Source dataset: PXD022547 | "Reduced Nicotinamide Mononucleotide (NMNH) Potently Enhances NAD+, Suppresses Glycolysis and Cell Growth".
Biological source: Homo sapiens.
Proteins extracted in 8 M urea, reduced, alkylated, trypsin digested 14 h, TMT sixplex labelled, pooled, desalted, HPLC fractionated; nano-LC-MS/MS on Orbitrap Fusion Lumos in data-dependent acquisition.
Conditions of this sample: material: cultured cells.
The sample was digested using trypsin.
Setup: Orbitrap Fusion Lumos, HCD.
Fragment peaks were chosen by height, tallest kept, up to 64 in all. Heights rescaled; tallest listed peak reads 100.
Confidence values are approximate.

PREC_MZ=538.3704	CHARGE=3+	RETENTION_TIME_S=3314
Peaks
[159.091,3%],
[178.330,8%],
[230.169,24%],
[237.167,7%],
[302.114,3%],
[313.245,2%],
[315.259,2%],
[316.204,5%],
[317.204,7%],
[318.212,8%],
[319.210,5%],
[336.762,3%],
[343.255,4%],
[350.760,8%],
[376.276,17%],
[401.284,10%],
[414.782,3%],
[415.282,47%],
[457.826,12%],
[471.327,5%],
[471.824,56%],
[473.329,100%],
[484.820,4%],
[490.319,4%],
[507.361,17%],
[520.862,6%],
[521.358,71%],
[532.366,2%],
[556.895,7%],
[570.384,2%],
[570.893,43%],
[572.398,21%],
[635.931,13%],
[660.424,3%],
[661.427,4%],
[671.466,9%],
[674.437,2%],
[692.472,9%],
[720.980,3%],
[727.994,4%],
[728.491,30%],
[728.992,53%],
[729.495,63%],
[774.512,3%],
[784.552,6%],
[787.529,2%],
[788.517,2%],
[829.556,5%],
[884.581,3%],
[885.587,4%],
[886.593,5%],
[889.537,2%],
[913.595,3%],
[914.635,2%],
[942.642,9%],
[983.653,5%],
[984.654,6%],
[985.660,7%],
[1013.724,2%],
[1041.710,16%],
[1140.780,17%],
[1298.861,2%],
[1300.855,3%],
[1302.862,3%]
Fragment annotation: 230.169 is cleaved tag; 237.167 is y2^2+; 315.259 is a1; 343.255 is b1; 350.760 is b2^2+; 376.276 is y1; 415.282 is b3^2+; 471.824 is b4^2+; 473.329 is y2; 521.358 is b5^2+; 532.366 is precursor-H2O^3+; 570.893 is b6^2+; 572.398 is y3; 635.931 is y7^2+; 671.466 is y4; 784.552 is y5; 829.556 is b3; 913.595 is y6; 942.642 is b4; 1041.710 is b5; 1140.780 is b6
ID: (+229.16)-LK(+229.16)ELVVPK(+229.16) [very strong]
Mods: a TMT 6/10/11-plex tag on the N-terminus, a TMT 6/10/11-plex tag on K2 and a TMT 6/10/11-plex tag on K8
Molecular formula: C68[13C]12H140N13[15N]3O17
Matched intensity: 59%
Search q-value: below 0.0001
Order taken from the database: none